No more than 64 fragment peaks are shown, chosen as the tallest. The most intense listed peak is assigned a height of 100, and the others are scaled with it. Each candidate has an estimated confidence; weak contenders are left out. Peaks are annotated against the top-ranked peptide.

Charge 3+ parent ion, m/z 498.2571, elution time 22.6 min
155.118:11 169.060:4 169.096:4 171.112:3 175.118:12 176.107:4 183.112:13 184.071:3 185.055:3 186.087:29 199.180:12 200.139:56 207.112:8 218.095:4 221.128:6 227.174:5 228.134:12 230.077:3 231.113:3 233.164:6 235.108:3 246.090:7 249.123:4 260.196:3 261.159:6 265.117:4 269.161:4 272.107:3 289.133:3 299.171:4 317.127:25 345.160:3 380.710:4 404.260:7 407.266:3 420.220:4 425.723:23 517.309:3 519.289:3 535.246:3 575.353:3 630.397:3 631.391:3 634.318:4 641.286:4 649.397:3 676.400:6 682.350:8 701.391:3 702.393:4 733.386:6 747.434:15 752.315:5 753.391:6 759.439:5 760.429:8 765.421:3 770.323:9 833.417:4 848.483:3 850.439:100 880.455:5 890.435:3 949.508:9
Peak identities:
int PA	169.096
y1	175.118
int AN	186.087
a2	200.139
int AY-28	207.112
int NM-28	218.095
b2	228.134
int AY	235.108
int NM	246.090
b3	299.171
int ANM	317.127
int NMV	345.160
y3	404.260
y7^2	425.723
y4	519.289
y5	682.350
y6	753.391
y7-17	833.417
y7	850.439
y8	949.508
Potential peptides:
  NIANMVPAYDKTR (very high)
Modifications: none
Formula: C64H105N19O20S
Calculated mass: 1491.7504 Da
Matched intensity: 60%
Bond coverage: 9 of 12
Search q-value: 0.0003
Neutral mass: 1491.749 Da
Residues the ladder does not order: N1-I2, N4-M5, K11-T12

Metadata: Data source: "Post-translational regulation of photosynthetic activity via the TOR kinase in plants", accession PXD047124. The sample was sourced from Nicotiana benthamiana. The sample: material: leaf. The proteins were cleaved with trypsin. Fragmentation by HCD; spectra measured on Q Exactive.